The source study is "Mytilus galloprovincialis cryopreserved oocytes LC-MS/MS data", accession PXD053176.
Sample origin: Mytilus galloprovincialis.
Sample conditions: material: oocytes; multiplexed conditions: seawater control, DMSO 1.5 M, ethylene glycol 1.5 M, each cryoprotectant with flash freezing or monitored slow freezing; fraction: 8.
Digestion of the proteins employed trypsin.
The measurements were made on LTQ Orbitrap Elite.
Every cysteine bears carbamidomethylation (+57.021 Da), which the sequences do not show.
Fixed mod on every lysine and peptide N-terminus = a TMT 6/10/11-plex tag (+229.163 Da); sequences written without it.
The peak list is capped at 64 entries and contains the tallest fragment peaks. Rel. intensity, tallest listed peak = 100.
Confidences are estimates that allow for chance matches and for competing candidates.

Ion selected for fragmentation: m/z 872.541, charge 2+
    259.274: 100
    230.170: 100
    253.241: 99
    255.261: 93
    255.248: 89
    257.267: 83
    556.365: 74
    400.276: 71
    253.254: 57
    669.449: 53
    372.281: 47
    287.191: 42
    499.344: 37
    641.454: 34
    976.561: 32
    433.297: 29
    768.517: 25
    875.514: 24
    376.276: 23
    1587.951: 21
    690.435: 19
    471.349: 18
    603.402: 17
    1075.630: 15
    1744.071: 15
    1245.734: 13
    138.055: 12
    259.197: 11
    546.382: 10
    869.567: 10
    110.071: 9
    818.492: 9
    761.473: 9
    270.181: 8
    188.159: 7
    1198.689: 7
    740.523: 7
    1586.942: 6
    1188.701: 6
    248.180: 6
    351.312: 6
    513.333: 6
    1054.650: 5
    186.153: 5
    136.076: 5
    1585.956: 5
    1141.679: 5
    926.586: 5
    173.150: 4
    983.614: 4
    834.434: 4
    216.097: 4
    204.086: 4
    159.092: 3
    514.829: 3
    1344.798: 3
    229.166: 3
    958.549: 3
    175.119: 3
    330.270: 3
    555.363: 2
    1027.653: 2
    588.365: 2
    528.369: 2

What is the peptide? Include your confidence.
GLVGLVTGGASGLGK (very strong)

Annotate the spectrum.
376.276  y1
433.297  y2
546.382  y3
603.402  y4
690.435  y5
761.473  y6
818.492  y7
875.514  y8
976.561  y9
1075.630  y10
1245.734  y12
1344.798  y13
287.191  b1
400.276  b2
499.344  b3
556.365  b4
669.449  b5
768.517  b6
869.567  b7
926.586  b8
983.614  b9
1054.650  b10
1141.679  b11
1198.689  b12
528.369  y3-H2O
958.549  y9-H2O
259.197  a1
372.281  a2
471.349  a3
641.454  a5
740.523  a6
1744.071  p
216.097  internal TGG
270.181  internal LVG
230.170  intact tag